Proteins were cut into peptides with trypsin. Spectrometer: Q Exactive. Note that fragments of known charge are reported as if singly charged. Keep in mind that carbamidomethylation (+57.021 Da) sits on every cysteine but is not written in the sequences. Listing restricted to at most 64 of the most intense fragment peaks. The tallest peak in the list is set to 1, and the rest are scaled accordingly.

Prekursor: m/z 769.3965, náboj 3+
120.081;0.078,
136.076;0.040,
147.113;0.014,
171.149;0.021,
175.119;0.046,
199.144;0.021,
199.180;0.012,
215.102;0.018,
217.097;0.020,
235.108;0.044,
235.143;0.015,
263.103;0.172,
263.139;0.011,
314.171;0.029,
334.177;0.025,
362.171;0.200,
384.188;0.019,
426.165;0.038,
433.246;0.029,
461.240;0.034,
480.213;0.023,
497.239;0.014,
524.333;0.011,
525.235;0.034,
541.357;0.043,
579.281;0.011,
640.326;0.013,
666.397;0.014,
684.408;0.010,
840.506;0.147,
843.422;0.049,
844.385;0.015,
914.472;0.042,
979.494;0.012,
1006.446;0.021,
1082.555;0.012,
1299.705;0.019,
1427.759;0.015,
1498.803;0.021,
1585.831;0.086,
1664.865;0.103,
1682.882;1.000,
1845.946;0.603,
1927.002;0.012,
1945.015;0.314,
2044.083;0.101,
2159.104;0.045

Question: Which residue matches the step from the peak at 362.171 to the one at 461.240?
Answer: Between the peaks lies a gap of 99.069, matching valine (V), for which the residue mass is 99.068.

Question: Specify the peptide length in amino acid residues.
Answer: The peptide has 21 residues.

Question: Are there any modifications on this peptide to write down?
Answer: No reportable modification.

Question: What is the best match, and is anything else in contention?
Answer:
1) FDVVYPSAQSLSGDGIEPLRR, probability 99%

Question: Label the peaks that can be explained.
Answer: 120.081 -> F immonium, 136.076 -> Y immonium, 171.149 -> int. VV-CO, 175.119 -> y1, 199.144 -> int. VV, 215.102 -> int. DV, 235.108 -> a2, 235.143 -> int. VY-CO, 263.103 -> b2, 263.139 -> int. VY, 314.171 -> int. DVV, 334.177 -> a3, 362.171 -> b3, 384.188 -> int. PSAQ, 433.246 -> a4, 461.240 -> b4, 524.333 -> y4-NH3, 541.357 -> y4, 840.506 -> y7, 914.472 -> y17-H2O++, 1082.555 -> y10-NH3, 1299.705 -> y12, 1427.759 -> y13, 1498.803 -> y14, 1585.831 -> y15, 1664.865 -> y16-H2O, 1682.882 -> y16, 1845.946 -> y17, 1927.002 -> y18-H2O, 1945.015 -> y18, 2044.083 -> y19, 2159.104 -> y20

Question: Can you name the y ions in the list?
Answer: y1, y4, y7, y12, y13, y14, y15, y16, y17, y18, y19 and y20.

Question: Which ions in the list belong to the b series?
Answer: b2, b3 and b4.

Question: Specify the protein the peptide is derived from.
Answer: Chaperone protein DnaJ, putative (30J2.30, Q585V4), residues 327 to 347.